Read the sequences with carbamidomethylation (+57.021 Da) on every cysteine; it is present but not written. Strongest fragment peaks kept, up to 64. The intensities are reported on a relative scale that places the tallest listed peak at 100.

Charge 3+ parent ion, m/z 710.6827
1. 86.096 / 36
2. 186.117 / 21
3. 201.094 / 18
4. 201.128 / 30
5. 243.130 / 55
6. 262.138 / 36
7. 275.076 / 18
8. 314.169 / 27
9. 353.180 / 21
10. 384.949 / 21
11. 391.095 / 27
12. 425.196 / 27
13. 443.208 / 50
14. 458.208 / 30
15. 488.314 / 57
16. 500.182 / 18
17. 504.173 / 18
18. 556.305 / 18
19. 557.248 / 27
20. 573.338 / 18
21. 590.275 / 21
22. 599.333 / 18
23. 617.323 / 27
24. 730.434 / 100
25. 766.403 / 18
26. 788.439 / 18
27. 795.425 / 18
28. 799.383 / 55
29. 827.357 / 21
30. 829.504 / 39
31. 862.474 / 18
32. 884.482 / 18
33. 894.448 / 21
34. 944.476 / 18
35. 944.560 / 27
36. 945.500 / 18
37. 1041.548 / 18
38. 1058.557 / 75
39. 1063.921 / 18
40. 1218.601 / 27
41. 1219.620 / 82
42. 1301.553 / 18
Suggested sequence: IEAELQDICNDVLELLDK, probability 0.99
Mods: only the fixed ones; Monoisotopic mass: 2129.0562 Da; Share of listed intensity explained: 55%; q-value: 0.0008; Protein match: 14-3-3 protein beta/alpha (YWHAB, P31946); Observed mass: 2129.026 Da; Order taken from the database: I1-E2, Q6-D7, N10-D11, L13-E14, D17-K18
Explained peaks:
y2: 262.138
y4: 488.314
y6: 730.434
y7: 829.504
y9: 1058.557
y10: 1218.601
y16²⁺: 944.476
b2: 243.130
b3: 314.169
b4: 443.208
b5: 556.305
b7: 799.383
b11: 1301.553
y5-H2O: 599.333
y9-NH3: 1041.548
b4-H2O: 425.196
b8-H2O: 894.448
imm. L/I: 86.096

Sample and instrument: The biological source of the sample is Homo sapiens. Sample conditions: strain: induced pluripotent stem cell line 606A1, passage 46; material: cell lysate. Peptides were generated by digestion with trypsin. Which instrument? TripleTOF 5600.